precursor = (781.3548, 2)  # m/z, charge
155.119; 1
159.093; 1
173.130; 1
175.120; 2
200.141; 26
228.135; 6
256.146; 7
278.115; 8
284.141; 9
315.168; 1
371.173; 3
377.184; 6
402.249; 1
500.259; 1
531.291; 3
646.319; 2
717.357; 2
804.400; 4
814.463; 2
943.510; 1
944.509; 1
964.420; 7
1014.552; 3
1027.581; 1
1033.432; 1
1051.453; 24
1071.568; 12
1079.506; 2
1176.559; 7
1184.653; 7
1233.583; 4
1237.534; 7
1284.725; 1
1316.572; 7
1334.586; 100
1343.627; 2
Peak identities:
m/z 175.120: y1
m/z 402.249: y3
m/z 531.291: y4
m/z 646.319: y5
m/z 717.357: y6
m/z 964.420: y8
m/z 1051.453: y9
m/z 1237.534: y10
m/z 1334.586: y11
m/z 228.135: b2
m/z 1316.572: y11-H2O
m/z 200.141: a2
m/z 256.146: int. PW-CO
m/z 284.141: int. PW
m/z 371.173: int. PWS
m/z 159.093: W immonium
Best candidate: [Carbamidomethyl]-GLPWSC[Carbamidomethyl]SADEVQR
Confidence in the match: likely, 70%

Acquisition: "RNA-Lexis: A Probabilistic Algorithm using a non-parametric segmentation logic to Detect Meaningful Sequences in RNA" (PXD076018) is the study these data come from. In terms of species, the sample is from Homo sapiens. The protease here was trypsin. Source instrument: Orbitrap Exploris 480. Processing: isotope clusters collapsed and converted to charge 1; other peaks left as measured.